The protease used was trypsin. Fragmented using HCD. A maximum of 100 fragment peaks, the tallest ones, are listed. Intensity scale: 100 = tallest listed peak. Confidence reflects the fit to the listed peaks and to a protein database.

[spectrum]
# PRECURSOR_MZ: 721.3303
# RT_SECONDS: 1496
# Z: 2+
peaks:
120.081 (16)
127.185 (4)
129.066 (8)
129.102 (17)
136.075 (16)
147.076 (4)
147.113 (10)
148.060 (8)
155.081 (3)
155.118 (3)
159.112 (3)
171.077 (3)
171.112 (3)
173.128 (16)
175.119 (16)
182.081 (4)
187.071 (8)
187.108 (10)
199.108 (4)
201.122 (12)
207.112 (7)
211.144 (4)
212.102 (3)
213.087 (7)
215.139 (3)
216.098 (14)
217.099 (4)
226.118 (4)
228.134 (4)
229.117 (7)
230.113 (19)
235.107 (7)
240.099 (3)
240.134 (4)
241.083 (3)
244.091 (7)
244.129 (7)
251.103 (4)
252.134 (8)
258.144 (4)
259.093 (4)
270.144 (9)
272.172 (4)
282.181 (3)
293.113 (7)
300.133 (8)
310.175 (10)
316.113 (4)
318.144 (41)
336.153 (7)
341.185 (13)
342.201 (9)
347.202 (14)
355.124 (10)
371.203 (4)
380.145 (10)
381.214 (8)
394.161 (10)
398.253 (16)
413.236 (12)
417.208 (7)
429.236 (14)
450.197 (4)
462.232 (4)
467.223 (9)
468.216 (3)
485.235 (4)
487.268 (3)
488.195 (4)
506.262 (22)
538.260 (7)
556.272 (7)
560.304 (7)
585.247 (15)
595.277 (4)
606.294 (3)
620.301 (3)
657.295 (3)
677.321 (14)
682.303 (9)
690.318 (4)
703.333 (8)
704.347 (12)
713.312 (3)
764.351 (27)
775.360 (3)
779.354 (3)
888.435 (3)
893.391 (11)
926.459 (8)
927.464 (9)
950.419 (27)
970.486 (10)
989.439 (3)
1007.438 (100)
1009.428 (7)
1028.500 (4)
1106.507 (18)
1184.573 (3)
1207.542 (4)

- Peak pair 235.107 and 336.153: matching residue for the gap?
  Difference 101.046, in line with threonine (T) (residue mass 101.048).

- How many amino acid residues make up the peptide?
  Number of residues: 15.

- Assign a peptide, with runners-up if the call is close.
  FSTVGGESGSADTAR
Match probability: 99%

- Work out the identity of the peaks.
    120.081 F immonium
  175.119 y1
  207.112 a2
  216.098 internal GSA
  217.099 b2-H2O
  235.107 b2
  240.134 internal TVG-H2O
  244.091 internal GGE
  258.144 internal TVG
  318.144 b3-H2O
  336.153 b3
  347.202 y3
  417.208 b4-H2O
  462.232 y4
  595.277 y13-H2O++
  620.301 y6
  677.321 y7
  764.351 y8
  893.391 y9
  950.419 y10
  989.439 y11-H2O
  1007.438 y11
  1106.507 y12
  1207.542 y13